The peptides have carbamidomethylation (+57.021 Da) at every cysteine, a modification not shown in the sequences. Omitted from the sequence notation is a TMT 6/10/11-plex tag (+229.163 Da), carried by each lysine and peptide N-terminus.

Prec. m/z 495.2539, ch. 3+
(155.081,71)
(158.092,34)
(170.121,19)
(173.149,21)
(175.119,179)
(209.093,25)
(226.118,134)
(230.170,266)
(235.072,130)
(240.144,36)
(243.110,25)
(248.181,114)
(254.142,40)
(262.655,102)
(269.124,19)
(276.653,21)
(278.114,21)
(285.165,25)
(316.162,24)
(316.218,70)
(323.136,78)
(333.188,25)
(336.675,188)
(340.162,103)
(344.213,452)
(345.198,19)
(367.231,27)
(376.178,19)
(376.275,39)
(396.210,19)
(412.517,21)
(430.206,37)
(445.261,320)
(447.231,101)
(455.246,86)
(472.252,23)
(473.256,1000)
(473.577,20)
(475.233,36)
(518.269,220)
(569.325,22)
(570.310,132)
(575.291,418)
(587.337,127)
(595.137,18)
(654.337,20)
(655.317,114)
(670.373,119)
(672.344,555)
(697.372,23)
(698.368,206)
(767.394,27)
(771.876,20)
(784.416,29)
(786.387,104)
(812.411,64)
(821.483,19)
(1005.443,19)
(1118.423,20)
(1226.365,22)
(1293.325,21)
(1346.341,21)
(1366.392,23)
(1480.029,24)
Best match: NEPQNPGANSAR (99%)
Calculated monoisotopic mass: 1482.7378 Da
Matched intensity: 80%
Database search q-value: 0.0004
Organism: Homo sapiens
Order not fixed by the main ion series: S10-A11
Assigned peaks:
(155.081,71) PG internal
(158.092,34) y1-NH3
(170.121,19) unknown
(173.149,21) unknown
(175.119,179) y1
(209.093,25) unknown
(226.118,134) PQ internal
(230.170,266) tag ion
(235.072,130) unknown
(240.144,36) unknown
(243.110,25) QN internal
(248.181,114) unknown
(254.142,40) unknown
(262.655,102) unknown
(269.124,19) NPG internal
(276.653,21) unknown
(278.114,21) unknown
(285.165,25) unknown
(316.162,24) y3-NH3
(316.218,70) a1
(323.136,78) unknown
(333.188,25) y3
(336.675,188) y7^2+
(340.162,103) PQN internal
(344.213,452) b1
(345.198,19) unknown
(367.231,27) unknown
(376.178,19) unknown
(376.275,39) unknown
(396.210,19) unknown
(412.517,21) unknown
(430.206,37) y4-NH3
(445.261,320) a2
(447.231,101) y4
(455.246,86) b2-H2O
(472.252,23) unknown
(473.256,1000) b2
(473.577,20) unknown
(475.233,36) unknown
(518.269,220) y5
(569.325,22) unknown
(570.310,132) b3
(575.291,418) y6
(587.337,127) unknown
(595.137,18) unknown
(654.337,20) y7-H2O
(655.317,114) y7-NH3
(670.373,119) a4
(672.344,555) y7
(697.372,23) unknown
(698.368,206) b4
(767.394,27) unknown
(771.876,20) unknown
(784.416,29) a5
(786.387,104) y8
(812.411,64) b5
(821.483,19) unknown
(1005.443,19) unknown
(1118.423,20) unknown
(1226.365,22) unknown
(1293.325,21) unknown
(1346.341,21) unknown
(1366.392,23) unknown
(1480.029,24) unknown

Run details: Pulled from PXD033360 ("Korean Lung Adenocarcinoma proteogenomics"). Origin (species): Homo sapiens. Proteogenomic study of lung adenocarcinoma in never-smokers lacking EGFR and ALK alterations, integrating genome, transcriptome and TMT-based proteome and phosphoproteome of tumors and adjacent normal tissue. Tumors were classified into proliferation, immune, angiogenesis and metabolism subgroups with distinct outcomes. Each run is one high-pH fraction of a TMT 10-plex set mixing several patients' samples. Cleavage enzyme: trypsin. Spectra were recorded on Q Exactive using HCD fragmentation.